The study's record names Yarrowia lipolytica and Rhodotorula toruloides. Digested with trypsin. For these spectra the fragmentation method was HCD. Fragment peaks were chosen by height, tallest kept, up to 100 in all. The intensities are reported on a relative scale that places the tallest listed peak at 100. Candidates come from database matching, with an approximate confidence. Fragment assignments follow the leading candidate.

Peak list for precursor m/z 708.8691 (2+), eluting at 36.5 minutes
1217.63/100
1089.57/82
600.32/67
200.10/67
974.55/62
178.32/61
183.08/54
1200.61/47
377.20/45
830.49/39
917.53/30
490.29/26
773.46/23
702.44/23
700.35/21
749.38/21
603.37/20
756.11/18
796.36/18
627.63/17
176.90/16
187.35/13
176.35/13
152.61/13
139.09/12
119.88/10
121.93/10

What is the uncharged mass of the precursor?
Evaluating 2 × (m/z − 1.00728) gives 1415.724 Da.

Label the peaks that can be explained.
y(3) +TEK (377.20) | y(4) +I (490.29) | y(5) +I (603.37) | y(6) +V (702.44) | y(8) +GA (830.49) | y(9) +S (917.53) | y(10) +G (974.55) | y(11) +D (1089.57) | y(12) +Q (1217.63) | b(2) +AQ (200.10) | y(12)-17 (1200.61) | y(12)-18(2+) (600.32) | b(2)-17 (183.08) | b(9)-18 (796.36) | p-17(2+) (700.35)

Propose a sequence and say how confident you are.
AQQDGSGAVIITEK
Confidence: very high

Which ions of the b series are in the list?
b2.

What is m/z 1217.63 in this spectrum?
m/z 1217.63 corresponds to y(12), i.e. the last 12 residues (QDGSGAVIITEK), charge 1+.

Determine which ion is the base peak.
What appears at m/z 1217.63 is y(12), namely the last 12 residues (QDGSGAVIITEK), charge 1+.